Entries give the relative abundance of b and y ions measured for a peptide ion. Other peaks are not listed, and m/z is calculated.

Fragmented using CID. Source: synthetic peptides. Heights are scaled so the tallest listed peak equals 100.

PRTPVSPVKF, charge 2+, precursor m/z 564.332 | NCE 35
166.0863 3 y1
254.1611 3 b2
276.1686 2 b5++
294.1812 17 y2
355.2088 3 b3
368.2110 10 b7++
417.7452 11 b8++
437.7553 2 y8++
452.2616 3 b4
481.7927 25 b9++
490.3024 14 y4
515.8058 3 y9++
551.3300 16 b5
577.3344 5 y5
638.3621 23 b6
735.4148 2 b7
773.4556 3 y7
834.4832 100 b8
874.5033 5 y8
962.5782 6 b9

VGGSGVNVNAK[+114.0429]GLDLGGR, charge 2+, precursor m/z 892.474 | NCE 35
289.1619 9 y3
358.1721 4 b5
402.2459 47 y4
457.2405 5 b6
517.2729 30 y5
557.8018 1 y10++
571.2834 8 b7
607.3360 4 y11++
630.3569 10 y6
634.3413 5 b13++
664.3575 5 y12++
670.3519 14 b8
687.3784 100 y7
713.8917 5 y13++
742.4024 12 y14++
748.3968 1 b15++
776.9075 2 b16++
784.3948 6 b9
785.9185 9 y15++
805.4183 6 b17++
814.4291 18 y16++
842.9399 11 y17++
855.4319 9 b10
929.5163 39 y8
1000.5534 37 y9
1097.5698 41 b11
1114.5963 97 y10
1154.5913 4 b12
1213.6648 29 y11
1267.6753 13 b13
1327.7076 53 y12
1382.7023 20 b14
1426.7761 3 y13
1483.7976 3 y14
1495.7864 10 b15
1552.8077 2 b16
1609.8292 2 b17

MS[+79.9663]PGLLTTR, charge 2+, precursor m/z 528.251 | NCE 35
175.1190 4 y1
276.1666 5 y2
299.0461 49 b2
330.7056 1 y6++
377.2143 29 y3
379.2320 36 y7++
396.0989 1 b3
453.1204 4 b4
462.7311 5 y8++
490.2984 66 y4
566.2044 12 b5
603.3824 5 y5
660.4039 7 y6
679.2885 4 b6
757.4567 100 y7
924.4550 5 y8

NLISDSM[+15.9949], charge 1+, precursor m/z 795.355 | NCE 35
228.1343 4 b2
253.0853 9 y2
341.2183 9 b3
368.1122 8 y3
428.2504 13 b4
455.1442 32 y4
543.2773 43 b5
568.2283 68 y5
630.3093 100 b6
681.3124 4 y6

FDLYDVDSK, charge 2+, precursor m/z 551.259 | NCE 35
234.1448 10 y2
263.1026 38 b2
349.1718 8 y3
376.1867 22 b3
420.2109 10 y7++
448.2402 9 y4
477.7244 3 y8++
539.2500 18 b4
563.2672 42 y5
654.2770 6 b5
726.3304 82 y6
753.3454 8 b6
839.4146 100 y7
868.3723 17 b7
954.4415 14 y8
955.4044 8 b8

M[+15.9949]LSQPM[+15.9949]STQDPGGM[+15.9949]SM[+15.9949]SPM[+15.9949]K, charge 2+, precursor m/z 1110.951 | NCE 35
391.2010 3 y3
476.2173 3 b4
478.2330 3 y4
712.3004 5 y6
720.3055 3 b6
807.3375 1 b7
859.3358 2 y7
873.3461 33 y16++
908.3852 5 b8
916.3573 4 y8
937.3754 6 y17++
973.3787 3 y9
980.8914 8 y18++
1036.4438 5 b9
1037.4335 4 y19++
1070.4315 100 y10
1151.4707 48 b10
1185.4585 14 y11
1305.5449 2 b12
1313.5171 5 y12
1362.5664 2 b13
1414.5647 6 y13
1501.5968 6 y14
1509.6018 2 b14
1648.6322 2 y15
1743.6693 2 b16
1745.6849 20 y16
1830.7013 2 b17

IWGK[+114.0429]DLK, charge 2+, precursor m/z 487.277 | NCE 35
147.1128 1 y1
260.1969 19 y2
300.1707 27 b2
357.1921 1 b3
375.2238 3 y3
430.7349 25 y6++
599.3300 2 b4
617.3617 3 y4
674.3832 100 y5
714.3569 25 b5
827.4410 4 b6
860.4625 12 y6

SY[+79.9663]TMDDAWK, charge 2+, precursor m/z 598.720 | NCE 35
260.1317 3 y4++
331.0690 50 b2
333.1921 11 y2
404.2292 14 y3
432.1166 23 b3
433.6893 2 y7++
519.2562 21 y4
555.2041 8 y8++
563.1571 11 b4
634.2831 25 y5
678.1841 11 b5
765.3236 26 y6
793.2110 7 b6
864.2481 6 b7
866.3713 100 y7
1050.3274 10 b8
1109.4009 2 y8